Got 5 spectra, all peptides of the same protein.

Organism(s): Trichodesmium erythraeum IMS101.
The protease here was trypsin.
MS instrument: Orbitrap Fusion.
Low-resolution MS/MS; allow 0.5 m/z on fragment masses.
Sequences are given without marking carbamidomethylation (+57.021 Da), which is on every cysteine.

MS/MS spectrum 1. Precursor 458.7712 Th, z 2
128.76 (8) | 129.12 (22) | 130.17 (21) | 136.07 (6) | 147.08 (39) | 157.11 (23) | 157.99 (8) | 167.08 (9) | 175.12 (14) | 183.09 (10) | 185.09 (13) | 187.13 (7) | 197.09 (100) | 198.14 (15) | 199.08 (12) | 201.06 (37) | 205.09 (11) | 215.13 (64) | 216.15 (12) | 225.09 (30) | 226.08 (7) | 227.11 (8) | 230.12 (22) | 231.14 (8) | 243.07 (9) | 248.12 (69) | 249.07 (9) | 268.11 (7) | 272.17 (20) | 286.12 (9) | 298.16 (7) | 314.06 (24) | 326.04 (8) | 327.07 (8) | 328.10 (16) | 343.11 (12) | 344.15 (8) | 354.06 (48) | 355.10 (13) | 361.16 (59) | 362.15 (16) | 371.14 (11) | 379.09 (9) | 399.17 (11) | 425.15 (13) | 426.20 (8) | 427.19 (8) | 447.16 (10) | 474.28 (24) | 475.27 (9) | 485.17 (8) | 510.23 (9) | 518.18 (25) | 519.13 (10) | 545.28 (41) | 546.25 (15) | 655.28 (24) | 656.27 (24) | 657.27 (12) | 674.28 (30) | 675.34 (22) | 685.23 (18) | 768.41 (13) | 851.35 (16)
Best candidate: ELEAILTK [near certain]
Peak labels:
128.76 (8) = ? | 129.12 (22) = y1-H2O | 130.17 (21) = ? | 136.07 (6) = ? | 147.08 (39) = y1 | 157.11 (23) = ? | 157.99 (8) = ? | 167.08 (9) = ? | 175.12 (14) = ? | 183.09 (10) = ? | 185.09 (13) = ? | 187.13 (7) = ? | 197.09 (100) = ? | 198.14 (15) = ? | 199.08 (12) = ? | 201.06 (37) = ? | 205.09 (11) = ? | 215.13 (64) = a2 | 216.15 (12) = ? | 225.09 (30) = b2-H2O | 226.08 (7) = ? | 227.11 (8) = ? | 230.12 (22) = y2-H2O | 231.14 (8) = ? | 243.07 (9) = b2 | 248.12 (69) = y2 | 249.07 (9) = ? | 268.11 (7) = ? | 272.17 (20) = ? | 286.12 (9) = ? | 298.16 (7) = ? | 314.06 (24) = ? | 326.04 (8) = ? | 327.07 (8) = ? | 328.10 (16) = ? | 343.11 (12) = ? | 344.15 (8) = ? | 354.06 (48) = b3-H2O | 355.10 (13) = b3-H2O iso1 | 361.16 (59) = y3 | 362.15 (16) = y3 iso1 | 371.14 (11) = ? | 379.09 (9) = ? | 399.17 (11) = ? | 425.15 (13) = b4-H2O | 426.20 (8) = ? | 427.19 (8) = ? | 447.16 (10) = ? | 474.28 (24) = y4 | 475.27 (9) = y4 iso1 | 485.17 (8) = ? | 510.23 (9) = ? | 518.18 (25) = ? | 519.13 (10) = ? | 545.28 (41) = y5 | 546.25 (15) = y5 iso1 | 655.28 (24) = ? | 656.27 (24) = ? | 657.27 (12) = ? | 674.28 (30) = y6 | 675.34 (22) = ? | 685.23 (18) = ? | 768.41 (13) = ? | 851.35 (16) = ?

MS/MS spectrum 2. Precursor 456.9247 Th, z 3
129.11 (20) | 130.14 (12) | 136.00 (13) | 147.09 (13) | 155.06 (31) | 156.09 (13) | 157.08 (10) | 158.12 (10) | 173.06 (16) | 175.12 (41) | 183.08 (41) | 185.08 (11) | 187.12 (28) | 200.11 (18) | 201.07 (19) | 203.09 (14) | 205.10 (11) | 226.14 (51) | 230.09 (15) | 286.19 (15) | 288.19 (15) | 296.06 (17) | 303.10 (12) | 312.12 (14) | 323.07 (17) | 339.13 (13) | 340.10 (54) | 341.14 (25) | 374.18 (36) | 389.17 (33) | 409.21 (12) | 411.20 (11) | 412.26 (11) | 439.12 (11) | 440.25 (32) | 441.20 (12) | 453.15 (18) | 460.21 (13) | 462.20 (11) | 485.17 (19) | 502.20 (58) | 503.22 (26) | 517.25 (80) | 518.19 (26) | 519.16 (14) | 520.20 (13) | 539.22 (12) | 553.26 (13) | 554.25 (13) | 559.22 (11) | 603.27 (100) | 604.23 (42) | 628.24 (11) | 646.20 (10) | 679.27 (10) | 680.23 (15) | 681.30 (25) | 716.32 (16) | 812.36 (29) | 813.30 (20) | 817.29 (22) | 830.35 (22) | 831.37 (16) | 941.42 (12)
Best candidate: VTLPQNLTQAQR [near certain]
Peak labels:
129.11 (20) = ? | 130.14 (12) = ? | 136.00 (13) = ? | 147.09 (13) = ? | 155.06 (31) = ? | 156.09 (13) = ? | 157.08 (10) = ? | 158.12 (10) = ? | 173.06 (16) = a2 | 175.12 (41) = y1 | 183.08 (41) = b2-H2O | 185.08 (11) = ? | 187.12 (28) = ? | 200.11 (18) = ? | 201.07 (19) = b2 | 203.09 (14) = ? | 205.10 (11) = ? | 226.14 (51) = ? | 230.09 (15) = ? | 286.19 (15) = a3 | 288.19 (15) = ? | 296.06 (17) = ? | 303.10 (12) = y2 | 312.12 (14) = ? | 323.07 (17) = ? | 339.13 (13) = ? | 340.10 (54) = ? | 341.14 (25) = ? | 374.18 (36) = y3 | 389.17 (33) = ? | 409.21 (12) = ? | 411.20 (11) = b4 | 412.26 (11) = ? | 439.12 (11) = ? | 440.25 (32) = ? | 441.20 (12) = ? | 453.15 (18) = ? | 460.21 (13) = ? | 462.20 (11) = ? | 485.17 (19) = y4-NH3 | 502.20 (58) = y4 | 503.22 (26) = y4 iso1 | 517.25 (80) = ? | 518.19 (26) = ? | 519.16 (14) = ? | 520.20 (13) = ? | 539.22 (12) = b5 | 553.26 (13) = ? | 554.25 (13) = ? | 559.22 (11) = ? | 603.27 (100) = y5 | 604.23 (42) = y5 iso1 | 628.24 (11) = ? | 646.20 (10) = ? | 679.27 (10) = ? | 680.23 (15) = ? | 681.30 (25) = ? | 716.32 (16) = y6 | 812.36 (29) = ? | 813.30 (20) = ? | 817.29 (22) = ? | 830.35 (22) = y7 | 831.37 (16) = ? | 941.42 (12) = ?

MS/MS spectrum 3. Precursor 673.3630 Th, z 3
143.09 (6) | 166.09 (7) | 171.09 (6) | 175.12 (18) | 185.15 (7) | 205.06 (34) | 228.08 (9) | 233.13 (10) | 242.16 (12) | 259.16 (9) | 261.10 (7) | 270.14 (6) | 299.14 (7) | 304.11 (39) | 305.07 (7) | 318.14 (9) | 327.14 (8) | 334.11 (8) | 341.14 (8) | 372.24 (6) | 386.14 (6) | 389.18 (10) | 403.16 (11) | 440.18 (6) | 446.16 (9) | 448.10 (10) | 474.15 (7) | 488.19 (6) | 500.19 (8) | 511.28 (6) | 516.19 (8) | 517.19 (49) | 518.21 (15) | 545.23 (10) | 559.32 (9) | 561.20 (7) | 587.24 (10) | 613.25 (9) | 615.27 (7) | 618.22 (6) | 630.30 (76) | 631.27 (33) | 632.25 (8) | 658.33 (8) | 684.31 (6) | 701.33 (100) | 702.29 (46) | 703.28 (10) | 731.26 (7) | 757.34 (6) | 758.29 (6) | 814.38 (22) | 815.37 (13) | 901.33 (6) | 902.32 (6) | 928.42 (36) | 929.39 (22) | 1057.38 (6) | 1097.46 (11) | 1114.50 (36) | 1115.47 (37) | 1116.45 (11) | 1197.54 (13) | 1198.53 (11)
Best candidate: FGVIGLAVM(+15.99)GENLALNVER [near certain]
Peak labels:
143.09 (6) = ? | 166.09 (7) = ? | 171.09 (6) = ? | 175.12 (18) = y1 | 185.15 (7) = ? | 205.06 (34) = b2 | 228.08 (9) = ? | 233.13 (10) = ? | 242.16 (12) = ? | 259.16 (9) = y4++ | 261.10 (7) = ? | 270.14 (6) = ? | 299.14 (7) = ? | 304.11 (39) = y2 or b3 | 305.07 (7) = ? | 318.14 (9) = ? | 327.14 (8) = ? | 334.11 (8) = ? | 341.14 (8) = ? | 372.24 (6) = ? | 386.14 (6) = y3-NH3 | 389.18 (10) = a4 | 403.16 (11) = y3 | 440.18 (6) = ? | 446.16 (9) = a5 | 448.10 (10) = ? | 474.15 (7) = b5 | 488.19 (6) = ? | 500.19 (8) = y4-NH3 | 511.28 (6) = ? | 516.19 (8) = ? | 517.19 (49) = y4 | 518.21 (15) = y4 iso1 | 545.23 (10) = ? | 559.32 (9) = a6 | 561.20 (7) = ? | 587.24 (10) = b6 | 613.25 (9) = y5-NH3 | 615.27 (7) = ? | 618.22 (6) = ? | 630.30 (76) = y5 | 631.27 (33) = ? | 632.25 (8) = ? | 658.33 (8) = b7 | 684.31 (6) = y6-NH3 | 701.33 (100) = y6 | 702.29 (46) = y6 iso1 | 703.28 (10) = ? | 731.26 (7) = ? | 757.34 (6) = b8 | 758.29 (6) = ? | 814.38 (22) = y7 | 815.37 (13) = y7 iso1 | 901.33 (6) = ? | 902.32 (6) = ? | 928.42 (36) = y8 | 929.39 (22) = y8 iso1 | 1057.38 (6) = y9 | 1097.46 (11) = y10-NH3 | 1114.50 (36) = y10 | 1115.47 (37) = ? | 1116.45 (11) = ? | 1197.54 (13) = ? | 1198.53 (11) = ?

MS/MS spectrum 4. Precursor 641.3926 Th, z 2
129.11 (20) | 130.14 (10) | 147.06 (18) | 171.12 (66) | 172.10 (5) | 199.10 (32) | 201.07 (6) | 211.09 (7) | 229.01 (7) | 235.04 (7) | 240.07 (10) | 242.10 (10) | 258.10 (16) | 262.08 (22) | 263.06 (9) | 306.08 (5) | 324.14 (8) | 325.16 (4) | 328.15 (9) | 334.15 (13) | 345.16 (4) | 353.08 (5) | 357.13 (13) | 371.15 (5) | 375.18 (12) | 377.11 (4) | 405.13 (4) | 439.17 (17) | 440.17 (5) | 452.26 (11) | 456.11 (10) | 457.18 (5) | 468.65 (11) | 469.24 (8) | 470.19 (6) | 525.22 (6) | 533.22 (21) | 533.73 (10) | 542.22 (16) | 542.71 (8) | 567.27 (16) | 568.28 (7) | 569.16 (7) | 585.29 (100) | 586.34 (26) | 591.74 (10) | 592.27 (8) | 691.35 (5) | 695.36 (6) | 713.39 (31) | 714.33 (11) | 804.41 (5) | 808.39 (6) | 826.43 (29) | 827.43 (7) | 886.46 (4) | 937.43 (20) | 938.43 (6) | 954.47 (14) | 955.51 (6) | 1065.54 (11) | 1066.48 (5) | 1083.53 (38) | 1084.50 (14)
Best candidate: VVEQLKPLLDK [near certain]
Peak labels:
129.11 (20) = y1-H2O | 130.14 (10) = ? | 147.06 (18) = y1 | 171.12 (66) = a2 | 172.10 (5) = ? | 199.10 (32) = b2 | 201.07 (6) = ? | 211.09 (7) = ? | 229.01 (7) = ? | 235.04 (7) = ? | 240.07 (10) = ? | 242.10 (10) = ? | 258.10 (16) = ? | 262.08 (22) = y2 | 263.06 (9) = ? | 306.08 (5) = ? | 324.14 (8) = ? | 325.16 (4) = ? | 328.15 (9) = b3 | 334.15 (13) = ? | 345.16 (4) = ? | 353.08 (5) = ? | 357.13 (13) = y3-H2O or y6++ | 371.15 (5) = ? | 375.18 (12) = y3 | 377.11 (4) = ? | 405.13 (4) = ? | 439.17 (17) = b4-NH3 | 440.17 (5) = b4-NH3 iso1 | 452.26 (11) = ? | 456.11 (10) = b4 | 457.18 (5) = ? | 468.65 (11) = ? | 469.24 (8) = ? | 470.19 (6) = ? | 525.22 (6) = ? | 533.22 (21) = y9-H2O++ | 533.73 (10) = ? | 542.22 (16) = y9++ | 542.71 (8) = ? | 567.27 (16) = y5-H2O | 568.28 (7) = ? | 569.16 (7) = b5 | 585.29 (100) = y5 | 586.34 (26) = y5 iso1 | 591.74 (10) = y10++ | 592.27 (8) = ? | 691.35 (5) = ? | 695.36 (6) = y6-H2O | 713.39 (31) = y6 | 714.33 (11) = y6 iso1 | 804.41 (5) = ? | 808.39 (6) = y7-H2O | 826.43 (29) = y7 | 827.43 (7) = y7 iso1 | 886.46 (4) = ? | 937.43 (20) = y8-NH3 | 938.43 (6) = y8-NH3 iso1 | 954.47 (14) = y8 | 955.51 (6) = y8 iso1 | 1065.54 (11) = y9-H2O | 1066.48 (5) = ? | 1083.53 (38) = y9 | 1084.50 (14) = y9 iso1

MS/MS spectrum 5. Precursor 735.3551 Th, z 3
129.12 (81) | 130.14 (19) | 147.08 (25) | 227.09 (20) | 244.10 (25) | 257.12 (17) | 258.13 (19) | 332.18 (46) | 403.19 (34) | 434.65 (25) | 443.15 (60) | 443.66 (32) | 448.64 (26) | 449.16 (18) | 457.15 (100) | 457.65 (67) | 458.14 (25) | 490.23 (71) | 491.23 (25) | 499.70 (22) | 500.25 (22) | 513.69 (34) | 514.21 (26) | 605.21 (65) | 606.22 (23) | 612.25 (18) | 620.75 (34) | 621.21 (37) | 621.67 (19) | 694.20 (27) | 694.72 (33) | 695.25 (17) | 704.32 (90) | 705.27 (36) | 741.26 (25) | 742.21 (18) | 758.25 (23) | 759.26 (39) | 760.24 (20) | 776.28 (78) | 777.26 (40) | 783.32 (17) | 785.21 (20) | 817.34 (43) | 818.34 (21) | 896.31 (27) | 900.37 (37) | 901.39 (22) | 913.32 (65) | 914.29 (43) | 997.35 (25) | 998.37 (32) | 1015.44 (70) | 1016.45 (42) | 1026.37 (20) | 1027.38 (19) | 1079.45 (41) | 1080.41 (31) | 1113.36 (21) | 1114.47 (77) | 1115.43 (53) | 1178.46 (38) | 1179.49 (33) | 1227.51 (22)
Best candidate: KDTETSNHLVDM(+15.99)IVDSAGQK [near certain]
Peak labels:
129.12 (81) = ? | 130.14 (19) = ? | 147.08 (25) = y1 | 227.09 (20) = b2-NH3 | 244.10 (25) = b2 | 257.12 (17) = y2-H2O | 258.13 (19) = y2-NH3 | 332.18 (46) = y3 | 403.19 (34) = y4 | 434.65 (25) = ? | 443.15 (60) = ? | 443.66 (32) = ? | 448.64 (26) = ? | 449.16 (18) = ? | 457.15 (100) = b8++ or b4-NH3 | 457.65 (67) = ? | 458.14 (25) = ? | 490.23 (71) = y5 | 491.23 (25) = y5 iso1 | 499.70 (22) = ? | 500.25 (22) = ? | 513.69 (34) = b9++ | 514.21 (26) = ? | 605.21 (65) = y6 | 606.22 (23) = y6 iso1 | 612.25 (18) = b11-NH3++ or b11-H2O++ | 620.75 (34) = ? | 621.21 (37) = b11++ | 621.67 (19) = ? | 694.20 (27) = ? | 694.72 (33) = b12++ | 695.25 (17) = ? | 704.32 (90) = y7 | 705.27 (36) = y7 iso1 | 741.26 (25) = ? | 742.21 (18) = ? | 758.25 (23) = b7-H2O | 759.26 (39) = b7-NH3 | 760.24 (20) = b7-NH3 iso1 | 776.28 (78) = b7 | 777.26 (40) = b7 iso1 | 783.32 (17) = ? | 785.21 (20) = ? | 817.34 (43) = y8 | 818.34 (21) = y8 iso1 | 896.31 (27) = b8-NH3 | 900.37 (37) = ? | 901.39 (22) = ? | 913.32 (65) = b8 | 914.29 (43) = b8 iso1 | 997.35 (25) = ? | 998.37 (32) = ? | 1015.44 (70) = ? | 1016.45 (42) = ? | 1026.37 (20) = b9 | 1027.38 (19) = ? | 1079.45 (41) = y10 | 1080.41 (31) = y10 iso1 | 1113.36 (21) = ? | 1114.47 (77) = ? | 1115.43 (53) = ? | 1178.46 (38) = y11 | 1179.49 (33) = y11 iso1 | 1227.51 (22) = ?

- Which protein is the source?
  6-phosphogluconate dehydrogenase, decarboxylating (Tery_1834, Q114I4).

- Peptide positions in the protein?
  FGVIGLAVMGENLALNVER (6-24), VVEQLKPLLDK (84-94), ELEAILTK (152-159), KDTETSNHLVDMIVDSAGQK (243-262), VTLPQNLTQAQR (436-447).

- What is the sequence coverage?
  70 of 473 amino acid residues (15%).